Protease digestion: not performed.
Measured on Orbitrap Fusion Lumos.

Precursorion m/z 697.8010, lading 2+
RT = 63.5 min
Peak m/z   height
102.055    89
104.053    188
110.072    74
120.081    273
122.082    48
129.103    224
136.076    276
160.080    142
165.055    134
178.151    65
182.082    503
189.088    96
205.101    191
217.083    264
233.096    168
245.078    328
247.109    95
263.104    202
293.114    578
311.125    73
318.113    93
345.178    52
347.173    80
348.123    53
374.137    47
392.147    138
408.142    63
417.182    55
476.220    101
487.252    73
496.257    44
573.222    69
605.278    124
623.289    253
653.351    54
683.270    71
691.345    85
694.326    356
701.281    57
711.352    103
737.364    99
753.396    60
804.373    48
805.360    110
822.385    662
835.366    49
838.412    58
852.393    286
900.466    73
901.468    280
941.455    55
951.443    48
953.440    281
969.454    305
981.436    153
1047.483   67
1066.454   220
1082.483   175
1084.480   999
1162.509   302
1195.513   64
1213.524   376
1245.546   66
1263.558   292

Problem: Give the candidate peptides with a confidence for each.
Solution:
- MTDKFAQFDEY (very high, 99%)

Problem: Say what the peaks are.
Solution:
imm. E: 102.055
imm. M: 104.053
imm. F: 120.081
imm. Y: 136.076
y1: 182.082
int. TD-CO: 189.088
a2: 205.101
int. TD: 217.083
b2: 233.096
int. DE: 245.078
int. FD: 263.104
y2-H2O: 293.114
y2: 311.125
int. TDK: 345.178
int. FAQ: 347.173
b3: 348.123
int. FDE-H2O: 374.137
int. FDE: 392.147
y3-H2O: 408.142
b4: 476.220
y4: 573.222
b5-H2O: 605.278
b5: 623.289
y5-H2O: 683.270
b6: 694.326
y5: 701.281
b7-H2O: 804.373
b7-NH3: 805.360
b7: 822.385
a8: 941.455
b8-H2O: 951.443
b8: 969.454
y8: 1047.483
b9: 1084.480
y9: 1162.509
b10-H2O: 1195.513
b10: 1213.524
y10-H2O: 1245.546
y10: 1263.558